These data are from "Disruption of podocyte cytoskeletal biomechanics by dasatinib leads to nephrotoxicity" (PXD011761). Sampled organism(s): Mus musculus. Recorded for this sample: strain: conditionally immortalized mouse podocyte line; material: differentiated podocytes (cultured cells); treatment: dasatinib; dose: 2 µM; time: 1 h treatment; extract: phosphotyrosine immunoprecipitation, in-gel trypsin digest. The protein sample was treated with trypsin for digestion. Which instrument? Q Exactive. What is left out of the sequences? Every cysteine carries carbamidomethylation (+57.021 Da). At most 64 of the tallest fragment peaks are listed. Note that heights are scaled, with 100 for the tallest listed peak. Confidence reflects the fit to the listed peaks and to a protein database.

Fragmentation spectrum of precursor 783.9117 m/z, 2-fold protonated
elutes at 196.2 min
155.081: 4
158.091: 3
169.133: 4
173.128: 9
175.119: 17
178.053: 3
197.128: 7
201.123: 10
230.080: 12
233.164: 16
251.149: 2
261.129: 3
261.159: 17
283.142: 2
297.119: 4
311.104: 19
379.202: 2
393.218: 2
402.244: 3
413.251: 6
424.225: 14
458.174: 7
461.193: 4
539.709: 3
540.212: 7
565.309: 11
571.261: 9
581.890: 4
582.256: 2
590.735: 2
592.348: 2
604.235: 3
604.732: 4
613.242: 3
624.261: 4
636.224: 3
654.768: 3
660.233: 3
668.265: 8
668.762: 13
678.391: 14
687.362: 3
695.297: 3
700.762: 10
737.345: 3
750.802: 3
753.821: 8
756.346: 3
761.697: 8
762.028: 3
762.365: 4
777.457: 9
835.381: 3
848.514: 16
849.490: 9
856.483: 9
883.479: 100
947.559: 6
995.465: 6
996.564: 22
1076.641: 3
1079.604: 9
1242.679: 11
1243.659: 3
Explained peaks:
158.091  y1-17
175.119  y1
233.164  a2
261.159  b2
393.218  y3
424.225  b3
458.174  int FYM[+15.9949]
571.261  b4
687.362  y5
883.479  y7
996.564  y8
1079.604  y9-64
Suggested sequence: LFYM[+15.9949]IPVFFAFR
Estimated confidence: confident, 99%
Mods: oxidation on M4; Precursor mass error: -1.0 ppm; Bonds covered: 7 of 11; Source protein: Membrane-bound acylglycerophosphatidylinositol O-acyltransferase MBOAT7 (Mboat7, Q8CHK3); Protein positions: 231-242; Residues the ladder does not order: L1-F2, P6-V7, A10-F11